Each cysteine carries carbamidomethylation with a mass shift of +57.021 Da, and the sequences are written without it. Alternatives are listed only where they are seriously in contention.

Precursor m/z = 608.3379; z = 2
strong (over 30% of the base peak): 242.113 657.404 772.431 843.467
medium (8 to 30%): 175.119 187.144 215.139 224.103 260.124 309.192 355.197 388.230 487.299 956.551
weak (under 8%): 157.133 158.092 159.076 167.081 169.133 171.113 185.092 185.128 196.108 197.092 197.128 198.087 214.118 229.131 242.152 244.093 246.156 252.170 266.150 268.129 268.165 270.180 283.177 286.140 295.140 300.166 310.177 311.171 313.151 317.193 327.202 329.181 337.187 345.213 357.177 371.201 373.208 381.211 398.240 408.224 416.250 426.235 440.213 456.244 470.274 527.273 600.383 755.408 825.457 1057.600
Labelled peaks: y1 +R (175.12), y2 +A (246.16), y3 +A (317.19), y4 +A (388.23), y5 +V (487.30), y6 +I (600.38), y7 +G (657.40), y8 +D (772.43), y9 +A (843.47), y10 +I (956.55), y11 +T (1057.60), b2 +GT (159.08), b3 +T (260.12), b4 +I (373.21), y1-NH3 (158.09), y2-NH3 (229.13), y3-NH3 (300.17), y4-NH3 (371.20), y5-NH3 (470.27), y8-NH3 (755.41), y9-H2O (825.46), b3-H2O (242.11), b4-H2O (355.20), b5-H2O (426.24), a4 (345.21), IA-CO internal (157.13), GI internal (171.11), IA internal (185.13), TI-CO internal (187.14), TI-H2O internal (197.13), AAA internal (214.12), TI internal (215.14), VAA internal (242.15), ADG internal (244.09), GIV internal (270.18), DGI internal (286.14), IADG internal (357.18)
ID: GTTIADGIVAAAR
Match confidence: very strong, 99%
Modified residues: none
Chemical formula: C51H90N16O18
Calculated monoisotopic mass: 1214.6619 Da
Error: -0.5 ppm
Cleavages seen: 11 of 12
Taxon: Ruegeria pomeroyi
Residues the ladder does not order: G1-T2

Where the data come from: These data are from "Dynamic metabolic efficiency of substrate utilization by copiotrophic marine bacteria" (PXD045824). Species listed for the study: Alteromonas macleodii and Ruegeria pomeroyi DSS-3. Recorded for this sample: strain: DSS-3; material: cells; medium: glucose + acetate. Protease used: trypsin. Note that the instrument was Orbitrap Fusion.